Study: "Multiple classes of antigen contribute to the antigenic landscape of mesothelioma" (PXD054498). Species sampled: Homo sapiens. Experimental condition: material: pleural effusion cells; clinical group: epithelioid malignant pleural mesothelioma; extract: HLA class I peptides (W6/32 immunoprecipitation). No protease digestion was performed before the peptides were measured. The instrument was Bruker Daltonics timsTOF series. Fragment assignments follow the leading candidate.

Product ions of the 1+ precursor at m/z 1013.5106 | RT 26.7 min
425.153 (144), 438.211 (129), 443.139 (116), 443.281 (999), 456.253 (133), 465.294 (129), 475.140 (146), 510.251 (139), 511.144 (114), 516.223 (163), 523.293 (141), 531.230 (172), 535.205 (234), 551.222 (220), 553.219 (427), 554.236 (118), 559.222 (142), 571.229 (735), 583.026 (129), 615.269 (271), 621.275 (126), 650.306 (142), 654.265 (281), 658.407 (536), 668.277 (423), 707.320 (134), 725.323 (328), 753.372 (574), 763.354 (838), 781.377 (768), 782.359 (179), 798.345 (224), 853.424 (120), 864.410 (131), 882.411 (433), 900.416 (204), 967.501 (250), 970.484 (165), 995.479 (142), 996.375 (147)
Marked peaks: 443.281 = y4, 658.407 = y6, 443.139 = b4, 571.229 = b5, 668.277 = b6, 882.411 = b8, 553.219 = b5-H2O, 763.354 = b7-H2O, 864.410 = b8-H2O
Assignment: [Gln->pyro-Glu]-QEDSKPITL - high, 99%
Molecular formula: C44H72N10O17 | Monoisotopic mass: 1012.5077 Da | Explained intensity: 42% | Backbone bonds with an ion: 5 of 8 | Protein: Nuclear factor 1 C-type (NFIC, P08651) | Residues: 203-211 | Order not fixed by the main ion series: Q1-D3, I7-T8